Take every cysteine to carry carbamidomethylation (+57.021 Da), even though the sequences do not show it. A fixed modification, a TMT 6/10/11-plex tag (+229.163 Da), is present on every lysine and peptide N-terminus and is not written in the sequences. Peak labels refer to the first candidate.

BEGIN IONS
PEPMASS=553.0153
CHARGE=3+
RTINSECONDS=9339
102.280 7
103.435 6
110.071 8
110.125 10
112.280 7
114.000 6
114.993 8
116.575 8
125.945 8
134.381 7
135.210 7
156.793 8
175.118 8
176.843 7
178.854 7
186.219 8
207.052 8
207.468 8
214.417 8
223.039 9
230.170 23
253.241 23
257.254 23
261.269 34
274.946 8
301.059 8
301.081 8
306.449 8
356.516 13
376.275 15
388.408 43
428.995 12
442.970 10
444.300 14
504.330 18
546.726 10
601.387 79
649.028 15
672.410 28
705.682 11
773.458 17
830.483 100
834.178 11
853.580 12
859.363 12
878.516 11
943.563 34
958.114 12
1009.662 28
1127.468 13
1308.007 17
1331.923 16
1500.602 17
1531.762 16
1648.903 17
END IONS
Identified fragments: [(376.28, "y1"), (504.33, "y2"), (601.39, "y3"), (444.30, "b2"), (672.41, "b4"), (773.46, "b5"), (830.48, "b6"), (943.56, "b7"), (230.17, "tag ion")]
Interpretation: TLIDTGLLPQK
Match confidence: 99%
Alternatives: none close
Calculated mass: 1656.0228 Da
Error: +0.8 ppm
Cleavages seen: 8 of 10
Protein match: Receptor-interacting serine/threonine-protein kinase 1 (MGAL_10B040088, A0A8B6D6Q9)
Protein positions: 46-56
Order taken from the database: T1-L2, I3-D4

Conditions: Sample source (organism): Mytilus galloprovincialis. Sample details: run type: fraction series; material: gills; mixed conditions: control, solvent control (acetone) and TDCPP 10 µg/L at 7 and 28 days; extract: high pH reversed-phase peptide fraction; fraction: fraction 7. Digested with trypsin. Instrument = LTQ Orbitrap Elite.